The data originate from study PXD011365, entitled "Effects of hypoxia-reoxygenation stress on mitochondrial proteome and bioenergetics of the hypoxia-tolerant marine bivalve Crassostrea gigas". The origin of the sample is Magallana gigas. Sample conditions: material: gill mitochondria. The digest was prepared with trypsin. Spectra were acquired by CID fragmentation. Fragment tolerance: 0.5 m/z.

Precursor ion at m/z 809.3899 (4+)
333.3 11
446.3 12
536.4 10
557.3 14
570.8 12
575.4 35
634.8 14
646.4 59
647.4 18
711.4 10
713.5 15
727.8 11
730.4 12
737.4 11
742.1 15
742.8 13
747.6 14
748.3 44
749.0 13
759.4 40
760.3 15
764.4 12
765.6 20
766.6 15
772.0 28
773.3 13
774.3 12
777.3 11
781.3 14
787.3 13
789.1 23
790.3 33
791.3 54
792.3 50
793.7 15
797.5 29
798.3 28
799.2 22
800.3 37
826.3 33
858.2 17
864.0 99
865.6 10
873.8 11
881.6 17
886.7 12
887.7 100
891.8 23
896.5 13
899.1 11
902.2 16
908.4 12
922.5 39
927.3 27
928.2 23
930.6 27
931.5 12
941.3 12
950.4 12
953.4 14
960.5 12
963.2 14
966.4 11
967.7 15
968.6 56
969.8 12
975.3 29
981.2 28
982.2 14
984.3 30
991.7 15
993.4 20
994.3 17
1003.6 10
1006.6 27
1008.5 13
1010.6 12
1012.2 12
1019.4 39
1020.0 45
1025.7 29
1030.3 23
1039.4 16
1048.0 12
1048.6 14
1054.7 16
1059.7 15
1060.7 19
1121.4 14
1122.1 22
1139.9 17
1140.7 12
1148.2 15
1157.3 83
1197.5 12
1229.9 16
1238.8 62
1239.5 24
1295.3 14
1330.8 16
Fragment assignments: 333.3 y3 | 446.3 y4 | 575.4 y5 | 646.4 y6 | 759.4 y7 | 922.5 y8 | 791.3 y15^2 | 984.3 b18^2 | 1019.4 b19^2 | 1048.0 b20^2 | 1157.3 b22^2 | 1238.8 b23^2 | 1295.3 b24^2 | 1330.8 b25^2 | 647.4 y6 isotope | 760.3 y7 isotope
Sequences that fit:
1. VLTEAGTKEDEYM(ox)IGEAIAGM(ox)AYLAELDAK, very strong
Modifications: oxidation on M13 and oxidation on M21; Mass error: -1.7 ppm; Explained intensity: 24%; Source protein: Uncharacterized protein (A0A8W8M9W7); Location: 232-261; Neutral mass: 3233.530 Da